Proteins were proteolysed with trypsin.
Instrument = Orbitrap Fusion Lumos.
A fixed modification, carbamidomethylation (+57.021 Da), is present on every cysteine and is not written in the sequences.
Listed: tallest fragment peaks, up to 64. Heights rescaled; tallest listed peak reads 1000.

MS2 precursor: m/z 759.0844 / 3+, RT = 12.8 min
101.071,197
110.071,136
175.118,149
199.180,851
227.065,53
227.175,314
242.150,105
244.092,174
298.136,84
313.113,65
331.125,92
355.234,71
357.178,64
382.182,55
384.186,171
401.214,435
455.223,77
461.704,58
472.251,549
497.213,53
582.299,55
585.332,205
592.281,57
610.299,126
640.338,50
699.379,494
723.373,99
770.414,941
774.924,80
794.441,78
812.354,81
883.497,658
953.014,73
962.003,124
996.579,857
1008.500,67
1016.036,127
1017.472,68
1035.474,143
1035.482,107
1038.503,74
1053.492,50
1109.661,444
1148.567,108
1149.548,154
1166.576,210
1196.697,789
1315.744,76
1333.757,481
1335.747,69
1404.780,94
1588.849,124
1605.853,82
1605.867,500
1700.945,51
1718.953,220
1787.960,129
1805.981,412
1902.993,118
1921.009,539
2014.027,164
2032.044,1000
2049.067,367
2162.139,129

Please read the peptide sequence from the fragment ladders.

At charge 3+, a precursor m/z of 759.0844 gives a neutral mass of 2274.231 Da.

y fragments, read from the C-terminus, starting with one water and one proton (19.018):
y1 175.118: +156.100 = R
y3 401.214: +226.096 = possibly E + P (order not shown)
y4 472.251: +71.037 = A
y5 585.332: +113.081 = L/I
y6 699.379: +114.047 = N
y7 770.414: +71.035 = A
y8 883.497: +113.083 = L/I
y9 996.579: +113.082 = L/I
y10 1109.661: +113.082 = L/I
y11 1196.697: +87.036 = S
y12 1333.757: +137.060 = H
y13 1404.780: +71.023 = A
y? 1605.867: +201.087 = possibly N + S (order not shown)
y? 1718.953: +113.086 = L/I
y? 1805.981: +87.028 = S
y? 1921.009: +115.028 = D
y? 2049.067: +128.058 = Q
y? 2162.139: +113.072 = L/I
Going from the last y ion to the whole peptide (MH+): 113.10 = L/I

b ladder (N-terminus first), start = proton (1.007):
b2 227.175: +226.168 = a gap consistent with L/I + L/I
b3 355.234: +128.059 = Q
b? 1166.576: +811.342 = a stretch that the mass alone does not identify

These steps get as far as LLQDSL[gap 201.087]AHSLLLANLA[gap 226.096]R, leaving the gaps open. Any L could be I.

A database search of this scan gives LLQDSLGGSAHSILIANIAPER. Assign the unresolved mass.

201.087: GGS, 201.075 by calculation
226.096: PE, 226.095 by calculation
Peptide mass: 2274.233 Da (calculated).

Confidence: 99%
Peak assignments:
Imm-Q 101.07
Imm-H 110.07
y1 175.12
a2 199.18
b2 227.18
int. LQ 242.15
int. QD 244.09
int. APE 298.14
int. QDS-H2O 313.11
int. QDS 331.13
b3 355.23
int. LQD 357.18
y3-NH3 384.19
y3 401.21
y4-NH3 455.22
y4 472.25
y5 585.33
b13^2 640.34
y6 699.38
y7 770.41
y15^2 774.92
y8 883.50
y9 996.58
y20-H2O^2 1016.04
y10 1109.66
b12-H2O 1148.57
b12-NH3 1149.55
b12 1166.58
y11 1196.70
y12-H2O 1315.74
y12 1333.76
y13 1404.78
y16-NH3 1588.85
y16 1605.87
y17-H2O 1700.95
y17 1718.95
y18-H2O 1787.96
y18 1805.98
y19-H2O 1902.99
y19 1921.01
y20-NH3 2032.04
y20 2049.07
y21 2162.14